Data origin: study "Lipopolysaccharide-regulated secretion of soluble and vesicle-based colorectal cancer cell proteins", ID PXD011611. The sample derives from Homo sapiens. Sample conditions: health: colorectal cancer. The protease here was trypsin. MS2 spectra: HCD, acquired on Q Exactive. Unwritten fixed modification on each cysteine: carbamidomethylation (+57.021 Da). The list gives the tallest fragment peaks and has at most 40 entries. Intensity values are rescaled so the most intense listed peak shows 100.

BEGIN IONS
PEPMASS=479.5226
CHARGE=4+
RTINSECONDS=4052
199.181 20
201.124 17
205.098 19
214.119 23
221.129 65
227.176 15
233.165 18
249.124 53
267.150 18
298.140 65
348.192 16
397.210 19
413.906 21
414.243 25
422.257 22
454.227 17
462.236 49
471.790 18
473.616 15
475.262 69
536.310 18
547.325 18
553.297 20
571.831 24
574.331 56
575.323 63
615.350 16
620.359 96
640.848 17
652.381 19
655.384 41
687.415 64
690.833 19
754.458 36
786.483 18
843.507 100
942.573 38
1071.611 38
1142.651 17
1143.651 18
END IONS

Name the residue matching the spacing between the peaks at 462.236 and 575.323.
The step is 113.087; leucine or isoleucine (L/I) has residue mass 113.084 and matches it.

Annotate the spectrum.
{"y4": 475.262, "y5": 574.331, "y6": 687.415, "y7": 786.483, "y8": 843.507, "y8^2": 422.257, "y9": 942.573, "y9^2": 471.790, "y10": 1071.611, "y10^2": 536.310, "y11": 1142.651, "y11^2": 571.831, "y12^2": 620.359, "y12^3": 413.906, "b2": 249.124, "b3": 348.192, "b4": 462.236, "b5": 575.323, "a2": 221.129, "a5": 547.325, "int. VN": 214.119, "int. PAE": 298.140, "int. PAEV": 397.210, "int. PAEVG": 454.227, "int. PAEVGV": 553.297, "y12^3 13C": 414.243, "y11 13C": 1143.651}

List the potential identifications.
#1 TFVNITPAEVGVLVGKDR 99%

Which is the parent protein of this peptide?
Profilin-1 (PFN1, P07737), residues 39 to 56.

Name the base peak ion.
At m/z 843.507: y8, corresponding to the last 8 residues (GVLVGKDR), charge 1+.